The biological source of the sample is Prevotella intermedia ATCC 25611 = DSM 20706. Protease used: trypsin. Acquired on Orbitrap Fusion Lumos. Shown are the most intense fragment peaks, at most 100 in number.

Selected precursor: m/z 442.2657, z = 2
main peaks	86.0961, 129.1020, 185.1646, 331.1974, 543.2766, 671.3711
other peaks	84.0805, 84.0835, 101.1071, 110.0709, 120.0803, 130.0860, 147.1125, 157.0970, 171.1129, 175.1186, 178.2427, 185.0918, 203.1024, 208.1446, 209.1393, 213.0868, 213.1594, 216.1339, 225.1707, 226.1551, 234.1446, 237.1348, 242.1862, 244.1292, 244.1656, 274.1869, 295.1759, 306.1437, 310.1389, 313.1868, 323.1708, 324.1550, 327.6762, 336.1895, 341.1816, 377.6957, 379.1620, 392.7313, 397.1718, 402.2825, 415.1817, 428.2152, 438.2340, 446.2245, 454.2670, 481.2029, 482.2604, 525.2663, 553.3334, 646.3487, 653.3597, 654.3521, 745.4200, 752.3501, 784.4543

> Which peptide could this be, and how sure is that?
VIKPDPSK (almost certain)

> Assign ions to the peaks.
129.1020  y1-H2O
331.1974  y3
185.1646  a2
543.2766  y5
671.3711  y6
86.0961  immonium L/I
341.1816  int(KPD)
84.0805  immonium K-NH3
147.1125  y1
234.1446  y2
313.1868  y3-H2O
130.0860  y1-NH3
553.3334  b5
336.1895  y6++
213.1594  b2
446.2245  y4
242.1862  int(IK)
784.4543  y7
185.0918  int(PS)
653.3597  y6-H2O
525.2663  y5-H2O
213.0868  int(PD)
327.6762  y6-NH3++
397.1718  int(PDPS)
216.1339  y2-H2O
454.2670  int(IKPD)
101.1071  immonium K
157.0970  int(PS-CO)
428.2152  y4-H2O
392.7313  y7++
226.1551  int(KP)
438.2340  int(KPDP)
310.1389  int(PDP)